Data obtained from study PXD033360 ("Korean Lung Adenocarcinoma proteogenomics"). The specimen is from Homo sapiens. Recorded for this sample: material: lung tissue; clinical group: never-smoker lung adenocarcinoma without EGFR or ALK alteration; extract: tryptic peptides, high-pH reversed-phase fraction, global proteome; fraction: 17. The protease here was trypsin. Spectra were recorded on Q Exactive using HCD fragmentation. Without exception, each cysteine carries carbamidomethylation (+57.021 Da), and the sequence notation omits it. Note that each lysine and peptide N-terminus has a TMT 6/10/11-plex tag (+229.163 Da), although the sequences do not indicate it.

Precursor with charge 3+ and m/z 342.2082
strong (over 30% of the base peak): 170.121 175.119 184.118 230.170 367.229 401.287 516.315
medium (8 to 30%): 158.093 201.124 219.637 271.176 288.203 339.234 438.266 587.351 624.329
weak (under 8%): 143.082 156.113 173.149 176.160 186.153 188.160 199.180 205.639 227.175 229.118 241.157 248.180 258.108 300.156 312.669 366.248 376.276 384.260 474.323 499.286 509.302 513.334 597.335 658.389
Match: HAADLLR
Reliability: secure
Modified residues: only the fixed ones
Elemental formula: C42[13C]4H78N13[15N]O12
Monoisotopic mass: 1023.6028 Da
Precursor error: -0.0 ppm
Explained intensity: 81%
Backbone bonds with an ion: 6 of 6
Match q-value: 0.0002
Residues the ladder does not order: none
Assignments:
y1 +R 175.119
y2 +L 288.203
y3 +L 401.287
y4 +D 516.315
y5 +A 587.351
y6 +A 658.389
b1 +H 367.229
b1++ 184.118
b2 +A 438.266
b2++ 219.637
b3 +A 509.302
b4 +D 624.329
b4++ 312.669
y1-NH3 158.093
y2-NH3 271.176
y3-NH3 384.260
y4-NH3 499.286
a1 339.234
internal AA 143.082
internal LL-CO 199.180
internal DL-CO 201.124
internal LL 227.175
internal DL 229.118
internal AAD 258.108
internal ADL 300.156
intact tag 230.170